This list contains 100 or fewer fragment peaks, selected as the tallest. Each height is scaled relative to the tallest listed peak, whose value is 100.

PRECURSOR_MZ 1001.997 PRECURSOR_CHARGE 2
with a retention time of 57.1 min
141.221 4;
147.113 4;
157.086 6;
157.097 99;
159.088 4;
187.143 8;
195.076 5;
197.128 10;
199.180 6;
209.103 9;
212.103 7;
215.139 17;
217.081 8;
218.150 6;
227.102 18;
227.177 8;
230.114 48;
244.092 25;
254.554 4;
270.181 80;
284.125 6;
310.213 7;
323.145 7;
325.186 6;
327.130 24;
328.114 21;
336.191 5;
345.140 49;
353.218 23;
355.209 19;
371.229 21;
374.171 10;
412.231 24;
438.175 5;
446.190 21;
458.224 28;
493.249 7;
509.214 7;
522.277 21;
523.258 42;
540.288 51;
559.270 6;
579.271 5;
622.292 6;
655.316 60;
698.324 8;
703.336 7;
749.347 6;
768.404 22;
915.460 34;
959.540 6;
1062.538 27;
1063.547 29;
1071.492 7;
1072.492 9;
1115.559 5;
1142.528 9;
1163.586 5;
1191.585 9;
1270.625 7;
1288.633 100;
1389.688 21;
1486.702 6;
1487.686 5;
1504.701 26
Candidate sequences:
#1 [Carbamyl]-ILTQDTPEFFIDQGHAK 99%
Modified residues: carbamylation on the N-terminus; Source protein: BPI fold-containing family B member 1 (BPIFB1, Q8TDL5); Residues: 340-356; Organism: Homo sapiens; Neutral mass: 2001.979 Da
Fragment annotation: y1 (147.113), y2 (218.150), y3 (355.209), y4 (412.231), y5 (540.288), y6 (655.316), y7 (768.404), y8 (915.460), y9 (1062.538), y10 (1191.585), y11 (1288.633), y12 (1389.688), y13 (1504.701), b1 (157.097), b2 (270.181), b3 (371.229), y5-NH3 (523.258), y11-H2O (1270.625), y13-H2O (1486.702), y13-NH3 (1487.686), b3-H2O (353.218), b9-NH3 (1071.492), int. LT-CO (187.143), int. LT-H2O (197.128), int. HA (209.103), int. TQ-H2O (212.103), int. LT (215.139), int. DT (217.081), int. PE (227.102), int. TQ (230.114), int. QD (244.092), int. QGH (323.145), int. TQD-H2O (327.130), int. TQD (345.140), int. PEF (374.171), int. DQGH (438.175), int. TQDT (446.190), int. LTQD (458.224), int. PEFFID (749.347), y9 M+1 (1063.547), b9-NH3 M+1 (1072.492)

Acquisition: Sample organism: Homo sapiens. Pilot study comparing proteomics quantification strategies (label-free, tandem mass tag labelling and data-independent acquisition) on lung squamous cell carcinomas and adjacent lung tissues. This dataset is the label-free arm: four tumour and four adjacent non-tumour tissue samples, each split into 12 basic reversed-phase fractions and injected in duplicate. Recorded for this sample: material: lung tissue; clinical group: lung squamous cell carcinoma tumor; method: label-free LC-MS/MS, Q Exactive, basic reversed-phase fractionation; fraction: bRPLC fraction 08. Proteins were subjected to digestion with trypsin. The experiment used HCD for fragmentation.